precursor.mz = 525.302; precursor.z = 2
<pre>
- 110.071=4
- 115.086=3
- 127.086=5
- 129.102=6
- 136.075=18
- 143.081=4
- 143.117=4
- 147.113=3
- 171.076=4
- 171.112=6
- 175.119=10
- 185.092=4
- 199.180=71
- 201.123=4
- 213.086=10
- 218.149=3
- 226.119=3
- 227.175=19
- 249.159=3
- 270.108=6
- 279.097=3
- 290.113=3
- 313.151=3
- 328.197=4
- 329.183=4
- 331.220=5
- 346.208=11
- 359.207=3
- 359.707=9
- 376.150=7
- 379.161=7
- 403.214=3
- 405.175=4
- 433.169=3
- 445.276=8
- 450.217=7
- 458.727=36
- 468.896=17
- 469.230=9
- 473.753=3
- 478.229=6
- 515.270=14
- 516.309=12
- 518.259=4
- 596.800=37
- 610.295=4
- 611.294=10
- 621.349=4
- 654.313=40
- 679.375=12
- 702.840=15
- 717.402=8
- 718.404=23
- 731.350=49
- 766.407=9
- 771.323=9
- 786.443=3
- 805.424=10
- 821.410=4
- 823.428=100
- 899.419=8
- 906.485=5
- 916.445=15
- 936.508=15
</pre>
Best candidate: LLGSYAVQAK, confident, 99%
Molecular formula: C48H80N12O14
Species: Homo sapiens
Order not shown by the fragments: none
Peak identities:
147.113	y1 +K
218.149	y2 +A
346.208	y3 +Q
445.276	y4 +V
516.309	y5 +A
679.375	y6 +Y
766.407	y7 +S
823.428	y8 +G
936.508	y9 +L
227.175	b2 +LL
129.102	y1-H2O
201.123	y2-NH3
328.197	y3-H2O
329.183	y3-NH3
805.424	y8-H2O
403.214	y8-H2O^2
199.180	a2
379.161	internal GSYA
136.075	immonium Y

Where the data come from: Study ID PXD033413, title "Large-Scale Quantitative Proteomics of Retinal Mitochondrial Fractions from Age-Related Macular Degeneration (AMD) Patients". The sample was sourced from Homo sapiens. Experimental condition: material: retinal pigment epithelium, organelle-enriched fraction; clinical group: no AMD (Minnesota Grading System stage 1). Proteins were digested with trypsin. Measurements were performed with Orbitrap Fusion Lumos as the instrument.